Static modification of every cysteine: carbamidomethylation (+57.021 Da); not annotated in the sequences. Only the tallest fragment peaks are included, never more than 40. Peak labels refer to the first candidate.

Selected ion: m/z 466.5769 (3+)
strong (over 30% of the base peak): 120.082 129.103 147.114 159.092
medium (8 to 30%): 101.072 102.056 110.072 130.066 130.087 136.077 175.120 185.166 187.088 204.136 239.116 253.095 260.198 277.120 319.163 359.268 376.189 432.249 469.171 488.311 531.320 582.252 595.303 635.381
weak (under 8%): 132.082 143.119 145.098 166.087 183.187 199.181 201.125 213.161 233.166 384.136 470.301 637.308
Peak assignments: {"110.072": "H immonium", "129.103": "y1-H2O", "130.087": "y1-NH3", "147.114": "y1", "159.092": "W immonium", "204.136": "y2", "239.116": "b2", "319.163": "y3", "432.249": "y4", "469.171": "b4", "531.320": "y5", "582.252": "b5"}
Best match: THDDLWVVLN(+0.98)GK
Certainty: 99%
Matched intensity: 38%
Bond coverage: 8 of 11
Protein: Cyb5p (CYB5, A0A1D8PQP7)
Residues: 19-30

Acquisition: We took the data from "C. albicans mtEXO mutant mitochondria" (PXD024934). organism=Candida albicans. Sample conditions: material: isolated mitochondria; extract: FASP trypsin digest. For digestion, trypsin was used. MS/MS on LTQ Orbitrap Elite, fragmentation by HCD.